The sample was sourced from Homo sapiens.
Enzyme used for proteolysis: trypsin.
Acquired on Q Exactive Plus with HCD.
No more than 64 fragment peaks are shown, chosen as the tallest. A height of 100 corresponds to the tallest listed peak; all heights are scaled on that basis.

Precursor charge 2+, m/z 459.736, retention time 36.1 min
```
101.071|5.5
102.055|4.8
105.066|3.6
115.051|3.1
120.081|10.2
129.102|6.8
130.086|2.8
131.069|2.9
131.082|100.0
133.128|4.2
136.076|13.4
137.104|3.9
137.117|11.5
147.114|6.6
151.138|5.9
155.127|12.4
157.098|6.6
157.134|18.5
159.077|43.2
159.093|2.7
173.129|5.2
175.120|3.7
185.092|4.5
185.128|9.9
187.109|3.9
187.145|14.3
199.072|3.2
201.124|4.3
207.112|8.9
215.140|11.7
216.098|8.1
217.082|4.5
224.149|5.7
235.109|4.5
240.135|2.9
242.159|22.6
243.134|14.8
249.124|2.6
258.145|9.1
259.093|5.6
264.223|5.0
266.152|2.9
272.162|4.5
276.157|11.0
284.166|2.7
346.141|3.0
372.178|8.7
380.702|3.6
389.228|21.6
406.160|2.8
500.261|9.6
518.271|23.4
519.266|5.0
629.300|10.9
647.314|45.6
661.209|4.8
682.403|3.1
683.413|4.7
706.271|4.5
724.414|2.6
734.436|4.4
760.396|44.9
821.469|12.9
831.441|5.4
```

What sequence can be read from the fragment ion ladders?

Precursor m/z = 459.736, charge = 2+, neutral mass = 917.457 Da.

y series, reading in from the C-terminus, initial value water plus a proton (19.018):
y1 155.127: +136.109 = K(+8.01)
y2 242.159: +87.032 = S
y3 389.228: +147.069 = F
y4 518.271: +129.043 = E
y5 647.314: +129.043 = E
y6 760.396: +113.082 = L/I
y7 831.441: +71.045 = A
Beyond the last y ion, up to the whole peptide (MH+): 87.02 = S

The b-ion series, read from the N-terminus, with a start of 1.007 (one proton):
b2 159.077: +158.070 = possibly A + S, or G + T
b3 272.162: +113.085 = L/I

Answer: the peptide is SALEEFSK[Label:13C(6)15N(2)], with calculated mass 917.459 Da. The steps do not tell L from I, so the letters chosen there are not shown by the ladders.

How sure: 99%
Annotation: 102.055 [E immonium], 120.081 [F immonium], 131.082 [a(2)+], 137.117 [y(1)-H2O+], 155.127 [y(1)+], 157.134 [int. AL-CO], 159.077 [b(2)+], 185.128 [int. AL], 207.112 [int. FS-CO], 215.140 [int. LE-CO], 224.149 [y(2)-H2O+], 235.109 [int. FS], 242.159 [y(2)+], 243.134 [int. LE], 259.093 [int. EE], 272.162 [b(3)+], 372.178 [int. LEE], 380.702 [y(6)++], 389.228 [y(3)+], 406.160 [int. EEF], 500.261 [y(4)-H2O+], 518.271 [y(4)+], 629.300 [y(5)-H2O+], 647.314 [y(5)+], 760.396 [y(6)+], 831.441 [y(7)+]